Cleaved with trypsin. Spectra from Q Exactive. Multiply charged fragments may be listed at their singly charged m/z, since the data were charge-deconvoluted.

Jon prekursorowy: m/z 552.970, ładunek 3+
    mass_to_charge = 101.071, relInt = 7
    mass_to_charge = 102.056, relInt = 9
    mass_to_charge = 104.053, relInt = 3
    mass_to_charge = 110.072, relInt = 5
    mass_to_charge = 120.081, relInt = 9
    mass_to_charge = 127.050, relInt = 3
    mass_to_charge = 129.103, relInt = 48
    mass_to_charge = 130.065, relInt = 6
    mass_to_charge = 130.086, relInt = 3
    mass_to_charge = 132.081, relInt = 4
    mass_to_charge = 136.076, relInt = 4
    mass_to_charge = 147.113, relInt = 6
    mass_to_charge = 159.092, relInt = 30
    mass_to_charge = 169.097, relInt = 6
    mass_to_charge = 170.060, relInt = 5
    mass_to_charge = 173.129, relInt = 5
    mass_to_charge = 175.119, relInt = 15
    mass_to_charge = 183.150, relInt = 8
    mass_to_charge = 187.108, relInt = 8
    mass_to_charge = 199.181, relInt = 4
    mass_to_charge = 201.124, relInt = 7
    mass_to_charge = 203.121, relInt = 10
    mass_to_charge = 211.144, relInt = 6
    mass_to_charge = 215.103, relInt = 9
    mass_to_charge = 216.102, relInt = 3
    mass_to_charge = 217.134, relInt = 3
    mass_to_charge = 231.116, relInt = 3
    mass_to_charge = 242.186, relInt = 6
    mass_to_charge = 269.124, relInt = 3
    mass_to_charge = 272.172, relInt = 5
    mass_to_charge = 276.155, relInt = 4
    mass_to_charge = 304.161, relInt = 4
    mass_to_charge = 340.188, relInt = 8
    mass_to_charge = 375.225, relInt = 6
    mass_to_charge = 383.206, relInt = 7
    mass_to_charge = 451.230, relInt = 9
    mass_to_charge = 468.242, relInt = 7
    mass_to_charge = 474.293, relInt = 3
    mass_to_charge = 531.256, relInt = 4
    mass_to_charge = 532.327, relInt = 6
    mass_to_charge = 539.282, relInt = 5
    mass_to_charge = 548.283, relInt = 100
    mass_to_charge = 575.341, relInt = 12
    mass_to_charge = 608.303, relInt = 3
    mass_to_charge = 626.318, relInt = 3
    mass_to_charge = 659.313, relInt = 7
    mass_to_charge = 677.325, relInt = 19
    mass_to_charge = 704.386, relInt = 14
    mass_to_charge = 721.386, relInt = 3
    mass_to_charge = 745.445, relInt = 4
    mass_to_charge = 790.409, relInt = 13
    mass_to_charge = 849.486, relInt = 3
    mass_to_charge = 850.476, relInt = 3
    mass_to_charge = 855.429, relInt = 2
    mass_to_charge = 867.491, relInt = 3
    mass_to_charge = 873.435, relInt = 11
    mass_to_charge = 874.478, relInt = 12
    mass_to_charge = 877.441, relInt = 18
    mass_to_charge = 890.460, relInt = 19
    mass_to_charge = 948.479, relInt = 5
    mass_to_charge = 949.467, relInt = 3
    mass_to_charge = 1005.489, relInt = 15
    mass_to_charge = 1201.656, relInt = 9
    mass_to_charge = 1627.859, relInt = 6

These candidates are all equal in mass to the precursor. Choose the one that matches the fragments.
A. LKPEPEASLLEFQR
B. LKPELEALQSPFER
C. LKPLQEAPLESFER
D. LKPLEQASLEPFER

Which one? D, LKPLEQASLEPFER. In terms of matched b and y ions, the counts are 3 for A, 5 for B, 6 for C and 10 for D.

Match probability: 0.99
Peak assignments: {"175.119": "y1 +R", "304.161": "y2 +E", "451.230": "y3 +F", "548.283": "y4 +P", "677.325": "y5 +E", "790.409": "y6 +L", "877.441": "y7 +S", "948.479": "y8 +A", "242.186": "b2 +LK", "867.491": "b8", "531.256": "y4-NH3", "659.313": "y5-H2O", "849.486": "b8-H2O", "340.188": "PLE internal", "468.242": "PLEQ internal", "539.282": "PLEQA internal", "626.318": "PLEQAS internal", "101.071": "immonium Q", "102.056": "immonium E", "120.081": "immonium F"}